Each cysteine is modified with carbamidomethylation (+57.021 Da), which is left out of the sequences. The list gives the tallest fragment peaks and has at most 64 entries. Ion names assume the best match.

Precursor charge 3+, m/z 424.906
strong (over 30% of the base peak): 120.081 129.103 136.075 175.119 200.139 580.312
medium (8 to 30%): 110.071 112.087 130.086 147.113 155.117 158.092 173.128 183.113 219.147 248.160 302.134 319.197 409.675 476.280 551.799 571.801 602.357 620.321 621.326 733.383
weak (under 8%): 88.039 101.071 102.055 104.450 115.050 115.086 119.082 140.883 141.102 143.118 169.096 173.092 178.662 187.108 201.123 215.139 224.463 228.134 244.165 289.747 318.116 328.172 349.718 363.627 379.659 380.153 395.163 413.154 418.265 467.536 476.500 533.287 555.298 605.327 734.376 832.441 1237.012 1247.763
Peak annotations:
  175.119 y1
  476.280 y4
  605.327 y5
  733.383 y6
  832.441 y7
  551.799 y9++
  580.312 y10++
  158.092 y1-NH3
  571.801 y10-NH3++
  143.118 a2
  328.172 internal GNR
  101.071 immonium Q
  102.055 immonium E
  112.087 immonium R-NH3
Putative peptide: IGNRVQESTLR, probability 0.99
Elemental formula: C52H93N19O18; Calculated monoisotopic mass: 1271.6946 Da; Intensity explained: 31%; Bond coverage: 7 of 10; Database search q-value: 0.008; From protein: EP1-like glycoprotein 3 (At1g78850, Q9ZVA4); Species: Arabidopsis thaliana; Order not fixed by the main ion series: N3-R4, S8-L10

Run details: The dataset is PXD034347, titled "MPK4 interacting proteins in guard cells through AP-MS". Taxonomy: Arabidopsis thaliana. Peptides were produced with trypsin as the protease. MS2 spectra: HCD, acquired on Q Exactive.